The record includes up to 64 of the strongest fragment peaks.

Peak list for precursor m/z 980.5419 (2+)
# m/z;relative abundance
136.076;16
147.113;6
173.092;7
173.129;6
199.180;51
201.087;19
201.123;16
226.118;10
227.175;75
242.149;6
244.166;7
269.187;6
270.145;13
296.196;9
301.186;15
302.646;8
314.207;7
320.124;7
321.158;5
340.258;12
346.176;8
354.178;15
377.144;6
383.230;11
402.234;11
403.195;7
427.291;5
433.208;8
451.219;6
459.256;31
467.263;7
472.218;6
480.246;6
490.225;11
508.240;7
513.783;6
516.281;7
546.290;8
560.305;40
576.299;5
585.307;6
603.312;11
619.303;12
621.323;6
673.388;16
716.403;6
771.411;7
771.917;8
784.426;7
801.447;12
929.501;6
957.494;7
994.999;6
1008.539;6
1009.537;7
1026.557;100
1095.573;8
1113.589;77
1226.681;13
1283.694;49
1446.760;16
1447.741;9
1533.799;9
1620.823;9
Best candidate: LLLSSYGLSPQQITGTGPK
Match probability: 99%
Mods: none; Intensity explained: 75%; Bond coverage: 17 of 18; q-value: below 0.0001; Taxon: Echinococcus multilocularis; Neutral mass: 1959.069 Da; Order not fixed by the main ion series: none
Fragment assignments: 136.076 = immonium Y; 147.113 = y(1); 173.129 = int LS-CO; 199.180 = a(2); 201.123 = int LS; 226.118 = int PQ; 227.175 = b(2); 242.149 = int QI; 244.166 = y(2); 296.196 = int LLS-H2O; 301.186 = y(3); 314.207 = int LLS; 340.258 = b(3); 354.178 = int PQQ; 402.234 = y(4); 427.291 = b(4); 451.219 = int LSSY; 459.256 = y(5); 467.263 = int PQQI; 513.783 = y(10) 2+; 560.305 = y(6); 673.388 = y(7); 716.403 = b(7)-H2O; 784.426 = y(8)-NH3; 801.447 = y(8); 929.501 = y(9); 1008.539 = y(10)-H2O; 1009.537 = y(10)-NH3; 1026.557 = y(10); 1095.573 = y(11)-H2O; 1113.589 = y(11); 1226.681 = y(12); 1283.694 = y(13); 1446.760 = y(14); 1533.799 = y(15); 1620.823 = y(16)

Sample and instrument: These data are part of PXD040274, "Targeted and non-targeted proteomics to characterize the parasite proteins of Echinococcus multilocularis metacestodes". Source species: Echinococcus multilocularis. Sample conditions: material: metacestode vesicle tissue; method: nanoLC C18, Q Exactive, data-dependent label-free. Cleavage enzyme: trypsin. Fragmentation technique: HCD.